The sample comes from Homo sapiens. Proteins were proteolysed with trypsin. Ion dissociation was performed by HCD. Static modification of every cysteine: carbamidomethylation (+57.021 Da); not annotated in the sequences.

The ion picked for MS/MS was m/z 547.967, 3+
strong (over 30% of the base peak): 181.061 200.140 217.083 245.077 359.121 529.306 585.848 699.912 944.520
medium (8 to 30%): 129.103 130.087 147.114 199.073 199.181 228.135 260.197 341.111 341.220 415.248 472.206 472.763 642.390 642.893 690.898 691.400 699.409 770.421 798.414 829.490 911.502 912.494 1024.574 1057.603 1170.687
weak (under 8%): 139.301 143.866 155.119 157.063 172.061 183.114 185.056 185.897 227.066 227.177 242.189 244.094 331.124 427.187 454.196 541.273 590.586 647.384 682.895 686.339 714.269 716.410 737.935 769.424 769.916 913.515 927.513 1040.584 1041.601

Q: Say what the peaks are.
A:
129.103 y1-H2O
130.087 y1-NH3
147.114 y1
199.181 IL-CO internal
200.140 NI-CO internal
217.083 a2
227.066 b2-H2O
227.177 IL internal
228.135 NI internal
242.189 y2-H2O
244.094 EN internal
245.077 b2
260.197 y2
331.124 a3
341.111 b3-H2O
341.220 NIL internal
359.121 b3
415.248 y7++
454.196 b4-H2O
472.206 b4
472.763 y8++
529.306 y9++
585.848 y10++
642.390 y11++
642.893 y11++ M+1
690.898 y12-NH3++
691.400 y12-NH3++ M+1
699.409 y12++
699.912 y12++ M+1
716.410 y6
829.490 y7
944.520 y8
1040.584 y9-NH3
1057.603 y9
1170.687 y10

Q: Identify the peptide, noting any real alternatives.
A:
  DENILIDLNRGELK [0.99]